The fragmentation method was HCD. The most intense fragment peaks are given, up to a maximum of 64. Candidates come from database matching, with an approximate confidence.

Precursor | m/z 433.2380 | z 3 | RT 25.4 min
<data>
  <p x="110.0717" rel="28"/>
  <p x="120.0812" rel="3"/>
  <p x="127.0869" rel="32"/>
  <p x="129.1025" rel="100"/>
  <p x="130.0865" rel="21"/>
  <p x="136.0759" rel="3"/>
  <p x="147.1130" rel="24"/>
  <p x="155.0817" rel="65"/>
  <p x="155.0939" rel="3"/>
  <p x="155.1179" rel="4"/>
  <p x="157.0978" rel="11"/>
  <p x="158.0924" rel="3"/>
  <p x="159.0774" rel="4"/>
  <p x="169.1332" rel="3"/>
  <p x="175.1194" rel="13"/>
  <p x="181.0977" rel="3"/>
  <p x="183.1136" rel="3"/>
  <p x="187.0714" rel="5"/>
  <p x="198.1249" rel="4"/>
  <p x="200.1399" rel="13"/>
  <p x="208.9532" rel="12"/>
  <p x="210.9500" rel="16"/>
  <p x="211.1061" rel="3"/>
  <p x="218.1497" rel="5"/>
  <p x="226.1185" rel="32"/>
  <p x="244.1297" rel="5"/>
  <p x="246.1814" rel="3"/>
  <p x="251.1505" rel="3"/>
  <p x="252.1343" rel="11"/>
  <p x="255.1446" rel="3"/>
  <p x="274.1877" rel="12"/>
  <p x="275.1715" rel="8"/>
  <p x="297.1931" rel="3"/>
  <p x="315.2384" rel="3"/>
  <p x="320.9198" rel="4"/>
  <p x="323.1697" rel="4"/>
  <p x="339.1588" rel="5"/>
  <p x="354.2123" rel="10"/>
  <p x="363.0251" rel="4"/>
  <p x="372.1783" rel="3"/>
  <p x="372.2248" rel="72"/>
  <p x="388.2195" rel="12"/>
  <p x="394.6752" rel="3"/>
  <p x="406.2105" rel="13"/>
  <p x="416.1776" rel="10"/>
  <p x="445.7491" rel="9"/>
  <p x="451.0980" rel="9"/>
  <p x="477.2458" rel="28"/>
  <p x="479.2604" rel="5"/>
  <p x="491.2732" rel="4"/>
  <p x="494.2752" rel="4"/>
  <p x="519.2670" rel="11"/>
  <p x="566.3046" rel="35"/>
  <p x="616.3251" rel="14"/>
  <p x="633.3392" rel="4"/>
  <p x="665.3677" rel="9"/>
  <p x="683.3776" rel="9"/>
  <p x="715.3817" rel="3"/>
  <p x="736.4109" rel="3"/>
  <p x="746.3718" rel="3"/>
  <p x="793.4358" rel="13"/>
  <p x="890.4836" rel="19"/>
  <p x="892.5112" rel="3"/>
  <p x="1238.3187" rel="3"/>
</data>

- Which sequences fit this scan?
  GVPGPPGAVGHPGAK
Estimated confidence: 99%
Could also be: n/a

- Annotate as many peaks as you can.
  129.1025 [a(2)], 372.2248 [y(4)], 155.0817 [internal-PG], 566.3046 [y(6)], 127.0869 [internal-PG-CO], 226.1185 [internal-PGA], 110.0717 [H immonium], 477.2458 [internal-PGPPGA], 147.1130 [y(1)], 130.0865 [y(1)-NH3], 890.4836 [y(10)], 406.2105 [internal-PGPPG], 793.4358 [y(9)], 200.1399 [y(2)-H2O], 519.2670 [internal-PGAVGH], 157.0978 [b(2)], 252.1343 [internal-PGP], 354.2123 [y(4)-H2O], 665.3677 [y(7)], 445.7491 [y(10)^2], 275.1715 [y(3)], 479.2604 [internal-PPGAVG], 218.1497 [y(2)], 494.2752 [y(11)^2], 633.3392 [b(8)], 323.1697 [internal-PPGA], 736.4109 [y(8)], 255.1446 [y(5)^2]

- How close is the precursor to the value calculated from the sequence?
  The computed m/z is 433.2386; the error is therefore -1.3 ppm.

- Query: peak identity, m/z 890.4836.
  mz=890.4836; ion=y(10); description=the last 10 residues (PGAVGHPGAK), charge 1+

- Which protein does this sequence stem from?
  Macrophage receptor MARCO (MARCO, Q9UEW3), residues 307 to 321.